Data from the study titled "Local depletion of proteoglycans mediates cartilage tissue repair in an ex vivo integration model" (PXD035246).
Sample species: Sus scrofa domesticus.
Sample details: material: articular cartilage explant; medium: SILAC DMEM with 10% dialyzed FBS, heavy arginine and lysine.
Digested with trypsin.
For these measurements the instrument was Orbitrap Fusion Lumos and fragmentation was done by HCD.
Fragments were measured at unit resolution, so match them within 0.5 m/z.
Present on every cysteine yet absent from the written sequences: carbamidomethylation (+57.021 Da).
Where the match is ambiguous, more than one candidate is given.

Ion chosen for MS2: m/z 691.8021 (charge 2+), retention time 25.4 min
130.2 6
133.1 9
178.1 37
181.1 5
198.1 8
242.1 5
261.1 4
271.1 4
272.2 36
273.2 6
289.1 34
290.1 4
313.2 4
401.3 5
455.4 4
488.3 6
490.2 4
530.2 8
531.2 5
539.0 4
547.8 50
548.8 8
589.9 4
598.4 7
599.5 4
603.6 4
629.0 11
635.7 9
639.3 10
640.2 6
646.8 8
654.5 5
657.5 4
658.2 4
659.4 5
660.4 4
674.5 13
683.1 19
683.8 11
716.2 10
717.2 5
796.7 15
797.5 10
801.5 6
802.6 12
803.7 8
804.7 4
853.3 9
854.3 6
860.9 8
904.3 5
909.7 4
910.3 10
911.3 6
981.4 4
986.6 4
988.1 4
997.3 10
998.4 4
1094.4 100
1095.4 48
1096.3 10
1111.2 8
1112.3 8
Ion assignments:
y2	272.2
y3	401.3
y5	716.2
y7	910.3
y8	997.3
y9	1094.4
y9++	547.8
b2	289.1
b2-H2O	271.1
a1	133.1
a2	261.1
y6 or b7	853.3
y5 isotope	717.2
y7 isotope	911.3
y8 isotope	998.4
y9 isotope	1095.4
Best match: CQPSGHWEEPR - 0.98
Modifications: only the fixed ones | Elemental formula: C58H83N19O19S | Precursor mass error: +4.6 ppm | Bonds covered: 6 of 10 | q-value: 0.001